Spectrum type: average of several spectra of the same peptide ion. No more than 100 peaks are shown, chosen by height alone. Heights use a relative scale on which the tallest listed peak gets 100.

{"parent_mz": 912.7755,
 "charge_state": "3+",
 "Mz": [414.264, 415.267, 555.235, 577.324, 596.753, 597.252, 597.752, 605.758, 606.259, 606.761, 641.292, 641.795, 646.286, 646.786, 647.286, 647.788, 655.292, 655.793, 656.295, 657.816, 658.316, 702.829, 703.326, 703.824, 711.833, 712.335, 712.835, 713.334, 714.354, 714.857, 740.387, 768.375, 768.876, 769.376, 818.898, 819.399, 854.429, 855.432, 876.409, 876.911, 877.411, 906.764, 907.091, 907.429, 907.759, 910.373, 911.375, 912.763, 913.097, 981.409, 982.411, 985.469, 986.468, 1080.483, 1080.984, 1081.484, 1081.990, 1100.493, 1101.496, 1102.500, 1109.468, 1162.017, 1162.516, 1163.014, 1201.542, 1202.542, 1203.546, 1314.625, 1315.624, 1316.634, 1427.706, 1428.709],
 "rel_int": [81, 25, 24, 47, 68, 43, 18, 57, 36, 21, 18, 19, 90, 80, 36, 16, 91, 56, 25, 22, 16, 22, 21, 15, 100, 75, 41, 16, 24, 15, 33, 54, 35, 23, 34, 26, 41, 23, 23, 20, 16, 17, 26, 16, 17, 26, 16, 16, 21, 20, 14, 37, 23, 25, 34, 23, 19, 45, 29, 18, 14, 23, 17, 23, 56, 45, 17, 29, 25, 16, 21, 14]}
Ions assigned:
- 414.264: y4
- 577.324: y5 +Y
- 740.387: y6 +Y
- 854.429: y7 +N
- 985.469: y8 +M
- 1100.493: y9 +D
- 1201.542: y10 +T
- 1314.625: y11 +I
- 657.816: y11^2+
- 1427.706: y12 +I
- 714.354: y12^2+
- 910.373: b9
- 981.409: b10 +A
- 1109.468: b11 +Q
- 555.235: b11^2+
- 605.758: b12^2+ +T
- 655.292: b13^2+ +V
- 711.833: b14^2+ +I
- 768.375: b15^2+ +I
- 818.898: b16^2+ +T
- 876.409: b17^2+ +D
- 1080.483: b20^2+ +MNY
- 1162.017: b21^2+ +Y
- 596.753: b12-H2O^2+
- 646.286: b13-H2O^2+
- 702.829: b14-H2O^2+
- 1081.484: a11
- 906.764: p-H2O^3+
- 912.763: p^3+
- 415.267: y4 isotope
- 597.252: b12-H2O^2+ isotope
- 597.752: b12-H2O^2+ 2nd isotope
- 606.259: b12^2+ isotope
- 606.761: b12^2+ 2nd isotope
- 646.786: b13-H2O^2+ isotope
- 647.286: b13-H2O^2+ 2nd isotope
- 647.788: b13-H2O^2+ 3rd isotope
- 655.793: b13^2+ isotope
- 656.295: b13^2+ 2nd isotope
- 658.316: y11^2+ isotope
- 703.326: b14-H2O^2+ isotope
- 703.824: b14-H2O^2+ 2nd isotope
- 712.335: b14^2+ isotope
- 712.835: b14^2+ 2nd isotope
- 713.334: b14^2+ 3rd isotope
- 714.857: y12^2+ isotope
- 768.876: b15^2+ isotope
- 769.376: b15^2+ 2nd isotope
- 819.399: b16^2+ isotope
- 855.432: y7 isotope
- 876.911: b17^2+ isotope
- 877.411: b17^2+ 2nd isotope
- 907.091: p-H2O^3+ isotope
- 907.429: p-H2O^3+ 2nd isotope
- 907.759: p-H2O^3+ 3rd isotope
- 911.375: b9 isotope
- 913.097: p^3+ isotope
- 982.411: b10 isotope
- 986.468: y8 isotope
- 1080.984: b20^2+ isotope
- 1101.496: y9 isotope
- 1102.500: y9 2nd isotope
- 1162.516: b21^2+ isotope
- 1163.014: b21^2+ 2nd isotope
- 1202.542: y10 isotope
- 1203.546: y10 2nd isotope
- 1315.624: y11 isotope
- 1316.634: y11 2nd isotope
- 1428.709: y12 isotope
Sequences that fit: {"SNHPAC[Carbamidomethyl]SGVAQTVIITDMNYYPVAK": "firm"}
Formula: C119H186N32O38S2; Explained intensity: 98%; Cleavages seen: 13 of 24; Order not fixed by the main ion series: S1-V9, P22-K25

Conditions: Sample from Zea mays. The experiment used CID for fragmentation.